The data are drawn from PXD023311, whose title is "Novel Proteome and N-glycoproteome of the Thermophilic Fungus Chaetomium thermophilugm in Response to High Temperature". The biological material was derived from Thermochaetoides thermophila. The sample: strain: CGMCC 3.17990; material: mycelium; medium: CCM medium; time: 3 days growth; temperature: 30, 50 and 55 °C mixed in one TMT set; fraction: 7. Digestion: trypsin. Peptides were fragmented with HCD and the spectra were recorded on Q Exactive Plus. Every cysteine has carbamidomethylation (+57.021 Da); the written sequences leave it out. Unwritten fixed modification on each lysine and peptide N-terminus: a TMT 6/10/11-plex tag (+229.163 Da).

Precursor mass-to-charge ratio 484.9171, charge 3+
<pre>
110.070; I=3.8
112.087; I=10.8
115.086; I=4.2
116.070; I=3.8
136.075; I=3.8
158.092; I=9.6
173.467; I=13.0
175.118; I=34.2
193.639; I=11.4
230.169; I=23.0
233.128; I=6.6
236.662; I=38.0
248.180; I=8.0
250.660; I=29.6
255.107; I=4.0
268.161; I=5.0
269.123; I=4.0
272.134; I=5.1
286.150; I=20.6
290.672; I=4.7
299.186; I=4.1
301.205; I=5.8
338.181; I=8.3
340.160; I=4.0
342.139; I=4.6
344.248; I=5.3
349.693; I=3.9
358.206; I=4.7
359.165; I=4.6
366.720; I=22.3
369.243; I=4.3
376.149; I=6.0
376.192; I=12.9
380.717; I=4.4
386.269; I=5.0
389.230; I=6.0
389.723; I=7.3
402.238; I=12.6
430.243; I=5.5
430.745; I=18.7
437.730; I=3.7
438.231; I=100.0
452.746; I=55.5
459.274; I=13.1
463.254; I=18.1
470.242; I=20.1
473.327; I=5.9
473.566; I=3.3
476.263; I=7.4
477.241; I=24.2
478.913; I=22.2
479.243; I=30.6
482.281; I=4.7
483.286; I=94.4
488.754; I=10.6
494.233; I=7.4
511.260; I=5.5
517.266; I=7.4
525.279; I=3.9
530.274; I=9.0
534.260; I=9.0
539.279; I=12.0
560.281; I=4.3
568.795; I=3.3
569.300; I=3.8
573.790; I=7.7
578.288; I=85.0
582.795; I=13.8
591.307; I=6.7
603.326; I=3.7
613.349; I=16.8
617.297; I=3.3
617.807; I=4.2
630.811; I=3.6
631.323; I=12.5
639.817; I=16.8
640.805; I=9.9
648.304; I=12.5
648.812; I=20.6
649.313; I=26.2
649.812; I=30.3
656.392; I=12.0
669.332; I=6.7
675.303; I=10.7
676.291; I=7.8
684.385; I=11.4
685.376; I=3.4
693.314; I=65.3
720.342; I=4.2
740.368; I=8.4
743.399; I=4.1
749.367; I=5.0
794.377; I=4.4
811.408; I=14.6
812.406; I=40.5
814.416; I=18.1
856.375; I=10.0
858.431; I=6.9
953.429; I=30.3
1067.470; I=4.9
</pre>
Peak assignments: 175.118 y1; 376.192 y3; 477.241 y4; 578.288 y5; 693.314 y6; 856.375 y7; 953.429 y8; 1067.470 y9; 386.269 b1; 193.639 b1++; 250.660 b2++; 299.186 b3++; 380.717 b4++; 438.231 b5++; 488.754 b6++; 539.279 b7++; 582.795 b8++; 639.817 b9++; 158.092 y1-NH3; 272.134 y2-NH3; 359.165 y3-NH3; 560.281 y5-H2O; 675.303 y6-H2O; 676.291 y6-NH3; 483.286 b2-NH3; 290.672 b3-NH3++; 743.399 b4-NH3; 858.431 b5-NH3; 530.274 b7-H2O++; 573.790 b8-H2O++; 630.811 b9-H2O++; 478.913 precursor-H2O+++; 479.243 precursor-NH3+++; 376.149 int PYN(+0.98); 112.087 imm(R-NH3); 136.075 imm(Y); 230.169 intact tag
Leading candidate: RNPYN(+0.98)TTSNR
P(correct): 0.99
Modifications: deamidation on N5
Elemental formula: C57[13C]4H98N19[15N]O21
Matched intensity: 53%
Protein: Ribosomal protein l34-like protein (CTHT_0071430, G0SFN0)
Protein positions: 11-20
Species: Chaetomium thermophilum
Neutral mass: 1451.729 Da
Residues whose order the peaks leave open: none